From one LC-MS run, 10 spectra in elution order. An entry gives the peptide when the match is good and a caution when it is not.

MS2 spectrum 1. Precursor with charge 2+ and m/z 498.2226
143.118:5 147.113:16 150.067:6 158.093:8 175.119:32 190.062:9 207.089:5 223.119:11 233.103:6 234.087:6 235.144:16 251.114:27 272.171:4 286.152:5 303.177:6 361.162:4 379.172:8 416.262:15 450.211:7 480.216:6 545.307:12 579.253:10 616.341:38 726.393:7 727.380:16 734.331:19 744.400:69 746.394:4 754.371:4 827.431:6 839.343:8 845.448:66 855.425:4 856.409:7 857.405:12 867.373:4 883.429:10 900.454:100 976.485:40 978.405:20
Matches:
1) RMEEMGSR (confidence 80%)
2) something else (confidence 20%)
Interpreted peaks: {"y1": 175.119, "y4": 450.211, "y5": 579.253, "y7": 839.343, "y1-NH3": 158.093}

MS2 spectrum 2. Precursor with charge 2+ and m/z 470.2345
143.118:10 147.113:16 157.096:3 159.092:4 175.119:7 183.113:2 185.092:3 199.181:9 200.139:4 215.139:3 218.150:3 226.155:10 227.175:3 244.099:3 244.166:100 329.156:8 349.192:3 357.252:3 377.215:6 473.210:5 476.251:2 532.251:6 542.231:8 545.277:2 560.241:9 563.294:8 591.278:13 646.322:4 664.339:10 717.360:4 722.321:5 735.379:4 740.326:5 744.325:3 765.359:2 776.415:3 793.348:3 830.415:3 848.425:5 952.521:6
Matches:
1) GK(me)FEDMAK (confidence 90%)
Bonds covered: 5 of 7
Interpreted peaks: {"y1": 147.113, "y2": 218.150, "y3": 349.192, "y6": 740.326, "b2": 200.139, "b4": 476.251, "b5": 591.278, "b6": 722.321, "b2-NH3": 183.113}

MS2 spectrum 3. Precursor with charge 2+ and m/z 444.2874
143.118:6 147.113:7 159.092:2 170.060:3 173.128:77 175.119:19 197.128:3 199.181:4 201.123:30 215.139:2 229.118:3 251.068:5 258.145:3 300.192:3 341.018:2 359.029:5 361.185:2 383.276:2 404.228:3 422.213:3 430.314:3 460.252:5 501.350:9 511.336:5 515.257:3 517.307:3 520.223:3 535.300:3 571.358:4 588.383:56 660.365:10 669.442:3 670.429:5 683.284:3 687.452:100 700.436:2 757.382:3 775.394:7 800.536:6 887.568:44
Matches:
1) SIVSALK(me)R (confidence 90%)
Bonds covered: 6 of 7
Protein: Complement C5 (C5, P01031)
Location: 1207-1214
Interpreted peaks: {"y1": 175.119, "y3": 430.314, "y4": 501.350, "y5": 588.383, "y6": 687.452, "y7": 800.536, "b2": 201.123, "b3": 300.192, "y5-NH3": 571.358, "y6-H2O": 669.442, "y6-NH3": 670.429, "a2": 173.128, "precursor": 887.568, "int VSA": 258.145}

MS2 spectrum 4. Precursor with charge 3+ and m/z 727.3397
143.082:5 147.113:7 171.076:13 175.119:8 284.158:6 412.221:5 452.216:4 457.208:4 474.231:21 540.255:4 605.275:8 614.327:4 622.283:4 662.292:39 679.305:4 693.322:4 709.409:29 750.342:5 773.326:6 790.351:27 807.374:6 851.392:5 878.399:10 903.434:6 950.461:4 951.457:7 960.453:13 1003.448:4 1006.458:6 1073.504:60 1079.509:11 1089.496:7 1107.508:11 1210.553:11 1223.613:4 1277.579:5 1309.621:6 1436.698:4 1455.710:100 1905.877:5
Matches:
1) GAAGPP(ox)GP(ox)P(ox)GAAGTP(ox)GLQGMP(ox)GER (confidence 35%)
2) GAAGP(ox)P(ox)GPP(ox)GAAGTP(ox)GLQGMP(ox)GER (confidence 30%)
3) something else (confidence 35%)
Interpreted peaks for the leading candidate: {"y1": 175.119, "y4": 474.231, "y5": 605.275, "y6": 662.292, "y7": 790.351, "y8": 903.434, "y9": 960.453, "y10": 1073.504, "b9": 750.342, "b11": 878.399, "b13": 1006.458, "b14": 1107.508, "b16": 1277.579, "y4-NH3": 457.208, "y7-NH3": 773.326, "y20-H2O": 1905.877, "b14-H2O": 1089.496, "a14": 1079.509, "int AA": 143.082, "int P(ox)G": 171.076, "int P(ox)GL": 284.158, "int P(ox)GLQ": 412.221}

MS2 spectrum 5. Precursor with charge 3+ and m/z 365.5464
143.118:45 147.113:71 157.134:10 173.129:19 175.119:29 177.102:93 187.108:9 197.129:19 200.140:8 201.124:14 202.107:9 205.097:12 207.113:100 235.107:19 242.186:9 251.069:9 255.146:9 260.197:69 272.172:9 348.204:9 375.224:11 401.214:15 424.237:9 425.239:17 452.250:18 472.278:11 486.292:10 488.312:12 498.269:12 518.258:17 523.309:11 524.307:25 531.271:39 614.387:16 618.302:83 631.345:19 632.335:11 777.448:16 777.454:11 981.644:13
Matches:
1) GFIYK(me)PDLK (confidence 85%)
2) something else (confidence 15%)
Bonds covered: 7 of 8
Protein: Fibrillin-1 (FBN1, P35555)
Location: 795-803
Interpreted peaks: {"y1": 147.113, "y2": 260.197, "y3": 375.224, "y4": 472.278, "y5": 614.387, "y6": 777.448, "b2": 205.097, "y2-H2O": 242.186, "a2": 177.102, "int YK(me)PD": 518.258}

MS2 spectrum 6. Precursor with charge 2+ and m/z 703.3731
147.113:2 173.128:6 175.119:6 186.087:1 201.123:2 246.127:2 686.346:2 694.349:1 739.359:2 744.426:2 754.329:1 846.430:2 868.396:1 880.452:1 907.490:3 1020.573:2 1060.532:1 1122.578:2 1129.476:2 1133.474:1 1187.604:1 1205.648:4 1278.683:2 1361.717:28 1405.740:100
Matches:
1) (+26)-TRLEQEIATYR (confidence 35%)
2) something else (confidence 65%)
Interpreted peaks: {"y1": 175.119, "y7": 880.452, "y9": 1122.578, "y10": 1278.683, "precursor": 1405.740}

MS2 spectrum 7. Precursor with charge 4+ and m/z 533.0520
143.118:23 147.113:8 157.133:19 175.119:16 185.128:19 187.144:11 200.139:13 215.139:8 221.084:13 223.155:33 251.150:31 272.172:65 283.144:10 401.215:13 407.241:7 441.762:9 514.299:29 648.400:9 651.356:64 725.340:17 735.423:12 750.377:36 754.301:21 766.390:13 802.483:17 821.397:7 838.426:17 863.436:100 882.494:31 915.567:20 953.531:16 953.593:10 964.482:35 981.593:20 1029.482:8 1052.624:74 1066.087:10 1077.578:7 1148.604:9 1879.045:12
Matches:
1) HLGVK(me)VFSVAITPDHLEPR (confidence 85%)
2) something else (confidence 15%)
Bonds covered: 13 of 18
Protein: Collagen alpha-1(VI) chain (COL6A1, P12109)
Location: 181-199
Interpreted peaks: {"y1": 175.119, "y2": 272.172, "y3": 401.215, "y4": 514.299, "y5": 651.356, "y6": 766.390, "y7": 863.436, "y8": 964.482, "y9": 1077.578, "y10": 1148.604, "y17": 1879.045, "b2": 251.150, "b4": 407.241, "b8++": 441.762, "b9": 981.593, "b10": 1052.624, "a2": 223.155, "a9": 953.593, "int AI-CO": 157.133, "int AI": 185.128, "int IT-CO": 187.144, "int IT": 215.139}

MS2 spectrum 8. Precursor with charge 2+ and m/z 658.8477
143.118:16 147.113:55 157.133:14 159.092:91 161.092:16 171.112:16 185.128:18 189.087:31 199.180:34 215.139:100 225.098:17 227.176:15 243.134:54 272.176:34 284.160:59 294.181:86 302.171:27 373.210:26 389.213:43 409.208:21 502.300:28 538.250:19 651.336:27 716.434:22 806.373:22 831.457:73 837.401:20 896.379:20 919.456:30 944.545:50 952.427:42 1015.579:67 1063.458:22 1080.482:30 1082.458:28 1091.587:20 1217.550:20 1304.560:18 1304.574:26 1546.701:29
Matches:
1) VAAGVLCELAQDK (confidence 70%)
2) something else (confidence 30%)
Interpreted peaks: {"y1": 147.113, "y7": 806.373, "y8": 919.456, "b2": 171.112, "a2": 143.118}

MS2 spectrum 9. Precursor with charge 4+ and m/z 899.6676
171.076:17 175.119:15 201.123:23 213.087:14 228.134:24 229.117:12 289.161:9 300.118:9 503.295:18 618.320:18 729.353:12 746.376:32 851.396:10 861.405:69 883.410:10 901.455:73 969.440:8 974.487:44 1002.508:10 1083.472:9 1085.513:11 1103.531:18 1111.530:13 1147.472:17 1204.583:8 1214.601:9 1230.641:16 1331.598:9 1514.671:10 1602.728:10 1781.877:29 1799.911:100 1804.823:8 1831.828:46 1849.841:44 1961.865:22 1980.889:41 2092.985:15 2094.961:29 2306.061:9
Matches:
1) DIASTPHELYRN(deam)DYATMLPDSTEIDQDTINR (confidence 35%)
2) something else (confidence 65%)
Interpreted peaks: {"y1": 175.119, "y2": 289.161, "y4": 503.295, "y5": 618.320, "y6": 746.376, "y7": 861.405, "y8": 974.487, "y9": 1103.531, "y10": 1204.583, "b2": 229.117, "b8": 851.396, "b18": 2092.985, "y6-NH3": 729.353, "y9-H2O": 1085.513, "b16-NH3": 1831.828, "b17-H2O": 1961.865, "a2": 201.123, "int PD": 213.087, "int IN": 228.134, "int PDS": 300.118}

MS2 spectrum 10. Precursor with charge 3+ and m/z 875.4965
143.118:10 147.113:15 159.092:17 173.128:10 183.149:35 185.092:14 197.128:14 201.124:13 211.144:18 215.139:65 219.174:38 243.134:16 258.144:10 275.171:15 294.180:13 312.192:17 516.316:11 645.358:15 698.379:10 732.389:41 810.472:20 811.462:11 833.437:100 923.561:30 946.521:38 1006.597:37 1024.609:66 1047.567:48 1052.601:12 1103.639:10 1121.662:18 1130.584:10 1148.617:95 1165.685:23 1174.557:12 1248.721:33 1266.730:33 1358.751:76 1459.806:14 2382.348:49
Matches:
1) ELPSLEQK(me)LLTPITTLTSEQIQK (confidence 80%)
2) ELPSLE(me)QKLLTPITTLTSEQIQK (confidence 10%)
Protein: Collagen alpha-3(VI) chain (COL6A3, P12111)
Location: 1396-1418
Interpreted peaks for the leading candidate: {"y1": 147.113, "y2": 275.171, "y4": 516.316, "y5": 645.358, "y6": 732.389, "y7": 833.437, "y8": 946.521, "y9": 1047.567, "y10": 1148.617, "y12": 1358.751, "y13": 1459.806, "y21": 2382.348, "b2": 243.134, "b9": 1052.601, "b10": 1165.685, "b11": 1266.730, "y2-NH3": 258.144, "b11-H2O": 1248.721, "a2": 215.139, "a3": 312.192, "a9": 1024.609, "int SL-CO": 173.128, "int LP-CO": 183.149, "int PS": 185.092, "int SL": 201.124, "int LP": 211.144}

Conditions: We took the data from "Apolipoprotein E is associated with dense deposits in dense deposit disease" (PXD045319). Species of origin: Homo sapiens. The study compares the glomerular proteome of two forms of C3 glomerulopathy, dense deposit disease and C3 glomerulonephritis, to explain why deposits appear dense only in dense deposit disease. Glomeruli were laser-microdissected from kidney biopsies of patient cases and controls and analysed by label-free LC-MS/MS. Proteolysis: trypsin.